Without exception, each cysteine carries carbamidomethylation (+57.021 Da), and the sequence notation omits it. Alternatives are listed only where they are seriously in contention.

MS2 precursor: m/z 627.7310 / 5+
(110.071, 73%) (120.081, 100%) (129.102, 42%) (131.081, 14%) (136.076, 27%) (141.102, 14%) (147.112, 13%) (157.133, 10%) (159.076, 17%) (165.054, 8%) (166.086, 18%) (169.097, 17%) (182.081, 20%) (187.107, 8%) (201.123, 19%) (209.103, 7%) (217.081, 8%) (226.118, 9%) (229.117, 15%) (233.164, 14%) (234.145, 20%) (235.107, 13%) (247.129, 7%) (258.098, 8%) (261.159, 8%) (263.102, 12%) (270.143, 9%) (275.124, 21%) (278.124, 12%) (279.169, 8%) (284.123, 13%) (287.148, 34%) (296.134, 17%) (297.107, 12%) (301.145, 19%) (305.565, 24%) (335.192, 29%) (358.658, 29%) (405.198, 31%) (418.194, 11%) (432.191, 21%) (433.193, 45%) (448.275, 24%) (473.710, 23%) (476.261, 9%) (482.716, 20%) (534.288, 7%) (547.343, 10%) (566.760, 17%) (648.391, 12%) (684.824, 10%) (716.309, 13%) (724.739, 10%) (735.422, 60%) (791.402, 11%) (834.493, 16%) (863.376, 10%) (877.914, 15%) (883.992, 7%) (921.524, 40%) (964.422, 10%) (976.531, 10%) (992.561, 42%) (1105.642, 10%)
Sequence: ASHHPADFTPAVHASLDKFLASVSTVLTSK, 0.50; ASHHPADFTPAVHASLDKFIASVSTVLTSK, 0.50
I/L variants: identical fragment masses.
Observed mass: 3133.619 Da
Peak annotations for the leading candidate: immonium H at 110.071 | immonium F at 120.081 | y1-H2O at 129.102 | a2 at 131.081 | internal-PA-CO at 141.102 | y1 at 147.112 | b2 at 159.076 | internal-PA at 169.097 | internal-SV at 187.107 | internal-SL at 201.123 | internal-HA at 209.103 | internal-LD at 229.117 | internal-FL-CO at 233.164 | y2 at 234.145 | internal-DF-CO at 235.107 | internal-HH-CO at 247.129 | internal-FL at 261.159 | internal-DF at 263.102 | internal-TPA at 270.143 | internal-HH at 275.124 | b3-H2O at 278.124 | internal-PAD at 284.123 | b3 at 296.134 | b6 2+ at 301.145 | y3 at 335.192 | b7 2+ at 358.658 | a4 at 405.198 | b8 2+ at 432.191 | b4 at 433.193 | y4 at 448.275 | b9-H2O 2+ at 473.710 | internal-PAVHA at 476.261 | b9 2+ at 482.716 | y5 at 547.343 | b11 2+ at 566.760 | y6 at 648.391 | b13 2+ at 684.824 | b7 at 716.309 | y7 at 735.422 | y8 at 834.493 | b8 at 863.376 | b17 2+ at 877.914 | y17 2+ at 883.992 | y9 at 921.524 | b9 at 964.422 | y10 at 992.561 | y11 at 1105.642

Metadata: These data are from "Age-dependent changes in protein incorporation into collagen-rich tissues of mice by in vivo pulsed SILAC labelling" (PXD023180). Sample origin: Mus musculus. Sample conditions: treatment: pulsed SILAC heavy lysine diet. enzyme=trypsin. How were the ions fragmented? By HCD.